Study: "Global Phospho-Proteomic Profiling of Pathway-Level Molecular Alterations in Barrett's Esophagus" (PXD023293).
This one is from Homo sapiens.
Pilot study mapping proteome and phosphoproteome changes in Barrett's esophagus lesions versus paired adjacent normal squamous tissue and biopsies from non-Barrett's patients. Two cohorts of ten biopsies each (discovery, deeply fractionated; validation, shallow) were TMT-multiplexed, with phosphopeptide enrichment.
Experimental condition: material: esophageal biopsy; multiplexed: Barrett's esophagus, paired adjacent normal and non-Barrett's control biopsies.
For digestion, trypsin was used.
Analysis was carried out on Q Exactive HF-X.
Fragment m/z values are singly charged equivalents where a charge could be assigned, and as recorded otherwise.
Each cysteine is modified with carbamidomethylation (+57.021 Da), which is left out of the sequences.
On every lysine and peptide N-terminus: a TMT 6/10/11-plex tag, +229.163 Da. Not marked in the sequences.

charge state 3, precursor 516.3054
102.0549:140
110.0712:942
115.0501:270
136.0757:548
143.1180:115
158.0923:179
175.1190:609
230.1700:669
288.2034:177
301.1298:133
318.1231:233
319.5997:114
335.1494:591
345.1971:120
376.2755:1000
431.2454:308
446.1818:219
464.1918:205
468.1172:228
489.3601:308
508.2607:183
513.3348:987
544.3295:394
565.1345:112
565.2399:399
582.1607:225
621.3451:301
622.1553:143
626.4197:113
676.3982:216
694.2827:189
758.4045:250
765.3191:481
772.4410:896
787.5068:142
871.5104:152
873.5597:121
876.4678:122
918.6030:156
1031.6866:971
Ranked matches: {"NSIIDVYHK": "very high, 99%"}
Mods: only the fixed ones
Calculated mass: 1545.8921 Da
Error: +1.5 ppm
Explained intensity: 45%
Source protein: Protein S100-A8 (S100A8, P05109)
Residues: 10-18
Peptide ends: one end was not made by the enzyme
Interpreted peaks:
| m/z | ion |
|---|---|
| 376.2755 | y1+ |
| 513.3348 | y2+ |
| 110.0712 | imm(H) |
| 772.4410 | b5+ |
| 230.1700 | cleaved tag |
| 136.0757 | imm(Y) |
| 544.3295 | b3+ |
| 431.2454 | b2+ |
| 676.3982 | y3+ |
| 871.5104 | b6+ |